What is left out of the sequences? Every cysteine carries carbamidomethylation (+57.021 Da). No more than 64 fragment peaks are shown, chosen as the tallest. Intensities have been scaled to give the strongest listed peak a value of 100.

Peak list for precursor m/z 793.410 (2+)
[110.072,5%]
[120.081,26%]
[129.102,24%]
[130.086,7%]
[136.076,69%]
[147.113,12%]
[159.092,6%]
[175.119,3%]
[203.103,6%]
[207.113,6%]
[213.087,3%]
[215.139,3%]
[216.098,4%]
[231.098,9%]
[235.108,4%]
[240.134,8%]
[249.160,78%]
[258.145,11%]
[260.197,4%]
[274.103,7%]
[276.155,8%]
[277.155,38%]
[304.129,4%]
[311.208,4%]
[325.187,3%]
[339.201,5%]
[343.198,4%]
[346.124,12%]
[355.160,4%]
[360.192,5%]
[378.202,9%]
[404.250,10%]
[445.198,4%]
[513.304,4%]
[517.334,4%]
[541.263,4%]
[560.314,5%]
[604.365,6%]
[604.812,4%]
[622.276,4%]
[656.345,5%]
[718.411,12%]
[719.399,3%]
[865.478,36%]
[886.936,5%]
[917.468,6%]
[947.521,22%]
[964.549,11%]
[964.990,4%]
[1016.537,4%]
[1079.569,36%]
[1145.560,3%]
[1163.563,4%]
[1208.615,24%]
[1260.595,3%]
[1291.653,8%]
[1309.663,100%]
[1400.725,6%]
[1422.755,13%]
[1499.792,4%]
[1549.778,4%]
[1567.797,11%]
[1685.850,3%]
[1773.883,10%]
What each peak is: 120.081 [immonium F], 129.102 [y1-H2O], 130.086 [y1-NH3], 136.076 [immonium Y], 147.113 [y1], 203.103 [int(TE-CO)], 213.087 [int(TE-H2O)], 215.139 [int(LT)], 231.098 [int(TE)], 249.160 [a2], 258.145 [y2-H2O], 276.155 [y2], 277.155 [b2], 346.124 [int(TED)], 360.192 [b3-H2O], 378.202 [b3], 404.250 [y3], 517.334 [y4], 604.365 [y5], 604.812 [y10²⁺], 622.276 [b5], 718.411 [y6], 865.478 [y7], 947.521 [y8-NH3], 964.549 [y8], 1079.569 [y9], 1208.615 [y10], 1291.653 [y11-H2O], 1309.663 [y11], 1422.755 [y12]
Best hit: YLTEDVFNSLKEK (99%)
PTMs: none
Theoretical neutral mass: 1584.8035 Da
Bonds covered: 12 of 12

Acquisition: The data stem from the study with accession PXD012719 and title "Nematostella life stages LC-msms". Sample origin: Nematostella vectensis. Protein cleavage by trypsin. Acquisition instrument: Q Exactive. Fragment m/z values are singly charged equivalents where a charge could be assigned, and as recorded otherwise.